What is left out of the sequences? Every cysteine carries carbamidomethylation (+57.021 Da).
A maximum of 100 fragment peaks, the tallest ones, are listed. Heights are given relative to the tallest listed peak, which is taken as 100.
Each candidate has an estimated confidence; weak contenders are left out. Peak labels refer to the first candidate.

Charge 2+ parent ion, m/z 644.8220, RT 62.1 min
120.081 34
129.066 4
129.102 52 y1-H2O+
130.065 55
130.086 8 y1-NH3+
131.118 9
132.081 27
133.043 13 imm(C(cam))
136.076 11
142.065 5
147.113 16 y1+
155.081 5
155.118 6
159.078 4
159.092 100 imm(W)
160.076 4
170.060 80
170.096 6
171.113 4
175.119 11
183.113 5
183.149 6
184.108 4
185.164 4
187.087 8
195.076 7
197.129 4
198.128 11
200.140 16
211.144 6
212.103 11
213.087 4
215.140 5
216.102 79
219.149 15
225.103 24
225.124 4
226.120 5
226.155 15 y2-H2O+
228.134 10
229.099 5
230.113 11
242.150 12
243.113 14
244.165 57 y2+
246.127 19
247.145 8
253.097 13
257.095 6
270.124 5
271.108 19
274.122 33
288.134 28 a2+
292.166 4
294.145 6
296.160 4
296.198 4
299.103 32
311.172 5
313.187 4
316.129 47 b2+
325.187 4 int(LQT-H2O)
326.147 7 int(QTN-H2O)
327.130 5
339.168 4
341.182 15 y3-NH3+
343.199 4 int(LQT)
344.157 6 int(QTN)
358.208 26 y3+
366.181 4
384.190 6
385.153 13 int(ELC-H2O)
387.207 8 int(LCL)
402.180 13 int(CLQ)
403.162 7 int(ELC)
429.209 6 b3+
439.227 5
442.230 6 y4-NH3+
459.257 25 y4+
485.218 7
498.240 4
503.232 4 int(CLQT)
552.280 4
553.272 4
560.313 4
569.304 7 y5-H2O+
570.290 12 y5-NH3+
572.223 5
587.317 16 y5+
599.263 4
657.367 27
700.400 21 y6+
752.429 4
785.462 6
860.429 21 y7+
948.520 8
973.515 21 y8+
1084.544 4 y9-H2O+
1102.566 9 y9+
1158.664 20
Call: WELCLQTNPK
Est. probability: 0.99
Elemental formula: C57H89N15O17S; Monoisotopic mass: 1287.6282 Da; Intensity explained: 42%; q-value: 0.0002; Organism: Treponema denticola; Observed mass: 1287.629 Da; Residues whose order the peaks leave open: none

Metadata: organism=Treponema denticola ATCC 35405. Sample details: strain: ATCC 35405. The proteins were cleaved with trypsin. Instrument: Q Exactive.